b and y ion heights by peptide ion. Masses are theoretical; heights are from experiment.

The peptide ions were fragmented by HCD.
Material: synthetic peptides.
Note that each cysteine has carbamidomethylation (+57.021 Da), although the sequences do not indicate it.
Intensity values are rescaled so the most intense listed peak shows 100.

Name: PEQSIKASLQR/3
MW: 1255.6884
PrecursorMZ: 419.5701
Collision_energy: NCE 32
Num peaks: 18
175.12 14 y1
227.10 21 b2
303.18 9 y2
351.72 14 y6++
355.16 18 b3
377.71 3 b7++
408.26 2 y7++
416.26 14 y3
442.19 18 b4
451.77 8 y8++
503.29 59 y4
515.80 6 y9++
555.28 3 b5
574.33 100 y5
580.33 19 y10++
702.43 40 y6
815.51 8 y7
902.54 12 y8

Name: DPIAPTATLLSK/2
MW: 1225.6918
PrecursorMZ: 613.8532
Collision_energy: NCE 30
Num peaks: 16
147.11 1 y1
213.09 19 b2
234.14 3 y2
326.17 45 b3
347.23 2 y3
397.21 35 b4
415.75 12 y8++
451.27 2 y9++
460.31 3 y4
556.34 4 y11++
561.36 3 y5
632.40 4 y6
733.45 4 y7
830.50 100 y8
901.54 49 y9
1014.62 9 y10

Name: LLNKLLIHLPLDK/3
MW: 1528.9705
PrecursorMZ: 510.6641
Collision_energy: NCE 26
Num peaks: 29
147.11 14 y1
227.18 20 b2
262.14 8 y2
341.22 5 b3
348.24 2 b6++
361.71 27 y6++
375.22 2 y3
418.26 6 y7++
469.31 8 b4
472.28 59 y4
473.32 47 b8++
474.80 5 y8++
529.86 19 b9++
531.34 9 y9++
582.40 11 b5
585.36 31 y5
595.39 14 y10++
634.93 5 b11++
652.41 100 y11++
692.44 27 b12++
695.48 20 b6
708.95 31 y12++
722.42 19 y6
808.57 17 b7
835.50 6 y7
945.62 5 b8
948.59 6 y8
1058.71 3 b9
1061.67 6 y9

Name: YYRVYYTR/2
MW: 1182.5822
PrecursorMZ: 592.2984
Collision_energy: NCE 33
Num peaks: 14
175.12 100 y1
276.17 6 y2
327.13 18 b2
429.24 20 y6++
439.23 19 y3
483.24 27 b3
505.24 6 b7++
510.77 19 y7++
582.30 10 b4
602.29 59 y4
701.36 91 y5
745.37 43 b5
908.43 42 b6
1009.48 27 b7

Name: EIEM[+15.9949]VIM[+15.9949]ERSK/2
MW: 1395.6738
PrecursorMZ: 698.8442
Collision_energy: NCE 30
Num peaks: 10
147.11 24 y1
243.13 45 b2
372.18 74 b3
390.25 10 y3
513.26 25 y8++
519.29 18 y4
577.78 55 y9++
634.32 8 y10++
1025.51 77 y8
1154.55 100 y9

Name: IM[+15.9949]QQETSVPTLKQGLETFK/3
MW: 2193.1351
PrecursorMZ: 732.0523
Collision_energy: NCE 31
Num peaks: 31
147.11 14 y1
261.13 56 b2
294.18 19 y2
389.19 15 b3
395.23 17 y3
475.77 6 y8++
517.24 9 b4
524.27 7 y4
532.31 5 y9++
582.83 5 y10++
631.36 100 y11++
646.29 6 b5
680.90 10 y12++
694.38 35 y6
724.41 14 y13++
747.33 2 b6
774.94 29 y14++
822.44 22 y7
839.46 30 y15++
903.49 24 y16++
933.43 4 b8
950.53 35 y8
950.99 7 b17++
967.52 34 y17++
1041.03 5 y18++
1063.61 7 y9
1164.66 7 y10
1261.72 88 y11
1360.78 5 y12
1447.82 5 y13
1548.86 2 y14

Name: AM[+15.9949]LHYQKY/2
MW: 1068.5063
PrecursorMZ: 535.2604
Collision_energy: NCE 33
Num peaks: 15
182.08 100 y1
219.08 73 b2
310.18 86 y2
332.16 20 b3
369.68 33 y5++
426.22 13 y6++
438.23 19 y3
444.72 18 b7++
469.22 58 b4
499.74 22 y7++
601.30 53 y4
632.29 42 b5
738.36 59 y5
760.34 69 b6
851.44 56 y6

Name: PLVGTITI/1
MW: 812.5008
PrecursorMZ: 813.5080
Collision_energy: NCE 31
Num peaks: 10
211.14 100 b2
233.15 17 y2
310.21 50 b3
346.23 4 y3
367.23 24 b4
468.28 59 b5
504.30 4 y5
581.37 27 b6
603.37 8 y6
682.41 15 b7

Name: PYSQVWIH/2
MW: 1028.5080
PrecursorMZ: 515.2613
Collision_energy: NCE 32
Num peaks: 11
156.08 100 y1
261.12 19 b2
269.16 32 y2
348.16 9 b3
455.24 21 y3
476.21 14 b4
575.28 17 b5
682.37 6 y5
761.36 9 b6
769.40 48 y6
932.46 18 y7

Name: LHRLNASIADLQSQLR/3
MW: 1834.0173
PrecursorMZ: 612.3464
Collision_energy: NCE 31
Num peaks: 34
175.12 17 y1
251.15 12 b2
288.20 8 y2
316.18 4 y5++
317.69 7 b5++
353.21 20 b6++
372.72 5 y6++
396.73 92 b7++
407.25 3 b3
416.26 11 y3
453.27 45 b8++
465.75 1 y8++
488.79 30 b9++
503.29 83 y4
520.34 1 b4
546.30 91 b10++
602.84 16 b11++
631.35 100 y5
634.38 7 b5
666.87 6 b12++
705.42 15 b6
710.39 4 b13++
744.44 53 y6
792.45 53 b7
792.94 13 y14++
859.46 97 y7
861.47 8 y15++
905.53 27 b8
930.50 100 y8
976.57 12 b9
1043.58 13 y9
1091.60 33 b10
1130.62 4 y10
1204.68 7 b11